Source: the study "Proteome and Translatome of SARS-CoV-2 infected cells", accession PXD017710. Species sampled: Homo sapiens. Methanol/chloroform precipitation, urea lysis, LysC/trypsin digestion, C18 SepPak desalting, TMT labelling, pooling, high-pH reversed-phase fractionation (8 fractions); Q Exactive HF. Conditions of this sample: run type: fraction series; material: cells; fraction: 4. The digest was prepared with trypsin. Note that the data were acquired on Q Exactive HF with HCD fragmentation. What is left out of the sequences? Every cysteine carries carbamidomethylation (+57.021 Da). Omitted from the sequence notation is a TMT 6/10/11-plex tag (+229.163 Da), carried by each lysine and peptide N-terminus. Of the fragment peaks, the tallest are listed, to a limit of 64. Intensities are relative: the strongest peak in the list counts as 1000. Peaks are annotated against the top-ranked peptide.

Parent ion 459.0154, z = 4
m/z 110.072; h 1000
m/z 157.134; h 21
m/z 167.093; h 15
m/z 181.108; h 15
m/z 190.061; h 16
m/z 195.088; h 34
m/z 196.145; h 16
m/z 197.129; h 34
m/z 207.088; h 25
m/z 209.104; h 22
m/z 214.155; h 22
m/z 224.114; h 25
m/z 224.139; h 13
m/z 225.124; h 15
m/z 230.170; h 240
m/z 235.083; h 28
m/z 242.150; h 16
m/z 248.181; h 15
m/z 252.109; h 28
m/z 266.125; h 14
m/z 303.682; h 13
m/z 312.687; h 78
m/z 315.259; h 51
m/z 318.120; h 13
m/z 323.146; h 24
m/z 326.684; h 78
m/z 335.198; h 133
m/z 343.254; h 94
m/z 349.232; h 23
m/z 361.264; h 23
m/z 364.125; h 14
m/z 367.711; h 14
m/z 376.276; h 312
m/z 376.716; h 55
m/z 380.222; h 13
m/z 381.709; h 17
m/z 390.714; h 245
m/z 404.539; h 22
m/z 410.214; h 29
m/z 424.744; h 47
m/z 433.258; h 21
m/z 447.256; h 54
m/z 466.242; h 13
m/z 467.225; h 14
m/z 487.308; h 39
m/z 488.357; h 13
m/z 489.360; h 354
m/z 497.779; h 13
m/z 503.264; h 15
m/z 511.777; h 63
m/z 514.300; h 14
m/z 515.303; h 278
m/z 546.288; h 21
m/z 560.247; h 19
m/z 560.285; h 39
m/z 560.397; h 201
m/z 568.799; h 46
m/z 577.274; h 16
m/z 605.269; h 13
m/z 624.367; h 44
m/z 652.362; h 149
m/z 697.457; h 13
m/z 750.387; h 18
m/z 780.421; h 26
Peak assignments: 376.28 (y1+ +K), 489.36 (y2+ +L), 560.40 (y3+ +A), 697.46 (y4+ +H), 349.23 (y4++), 343.25 (b1+ +L), 515.30 (b3+ +N(deam)G), 652.36 (b4+ +H), 326.68 (b4++), 780.42 (b5+ +Q), 390.71 (b5++), 447.26 (b6++ +L), 511.78 (b7++ +E), 568.80 (b8++ +N), 381.71 (b5-H2O++), 503.26 (b7-NH3++), 560.29 (b8-NH3++), 315.26 (a1+), 487.31 (a3+), 624.37 (a4+), 167.09 (int. GH-CO), 181.11 (int. HA-CO), 195.09 (int. GH), 209.10 (int. HA), 214.16 (int. QL-CO), 224.11 (int. NH-CO), 242.15 (int. QL), 252.11 (int. NH), 266.13 (int. HQ), 323.15 (int. GHQ), 110.07 (imm. H), 230.17 (tag ion)
Interpretation: LN(deam)GHQLENHALK [0.95]
Modified residues: deamidation on N2; Molecular formula: C75[13C]8H135N21[15N]2O23; Calculated monoisotopic mass: 1832.0310 Da; Mass error: +0.8 ppm; Explained intensity: 82%; Bonds covered: 10 of 11; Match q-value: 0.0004; Residues whose order the peaks leave open: N2-G3